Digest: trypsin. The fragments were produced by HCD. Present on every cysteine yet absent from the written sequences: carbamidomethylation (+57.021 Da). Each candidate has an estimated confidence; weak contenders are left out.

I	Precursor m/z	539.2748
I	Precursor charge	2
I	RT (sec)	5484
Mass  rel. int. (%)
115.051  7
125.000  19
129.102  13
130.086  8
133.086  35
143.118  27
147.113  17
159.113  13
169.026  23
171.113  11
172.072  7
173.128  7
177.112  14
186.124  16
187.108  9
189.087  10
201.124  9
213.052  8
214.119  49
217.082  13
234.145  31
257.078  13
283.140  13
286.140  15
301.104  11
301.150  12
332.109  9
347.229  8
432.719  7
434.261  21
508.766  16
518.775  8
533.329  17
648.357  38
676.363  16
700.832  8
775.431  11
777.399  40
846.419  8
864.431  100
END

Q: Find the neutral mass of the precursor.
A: Computed: 1076.535 Da. Method: (m/z − 1.00728) × 2.

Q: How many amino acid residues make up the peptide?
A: A total of 10 residues.

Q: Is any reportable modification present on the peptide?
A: Yes. Present: carbamylation on the N-terminus.

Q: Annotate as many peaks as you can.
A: 147.113 (y1); 234.145 (y2); 347.229 (y3); 434.261 (y4); 533.329 (y5); 648.357 (y6); 777.399 (y7); 864.431 (y8); 432.719 (y8²⁺); 214.119 (b2); 301.150 (b3); 129.102 (y1-H2O); 130.086 (y1-NH3); 846.419 (y8-H2O); 283.140 (b3-H2O); 186.124 (a2); 159.113 (internal-VS-CO); 173.128 (internal-LS-CO); 187.108 (internal-VS); 189.087 (internal-SE-CO); 201.124 (internal-LS); 217.082 (internal-SE); 332.109 (internal-SED)

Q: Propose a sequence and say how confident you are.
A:
* (+43.01)-GLSEDVSISK, very high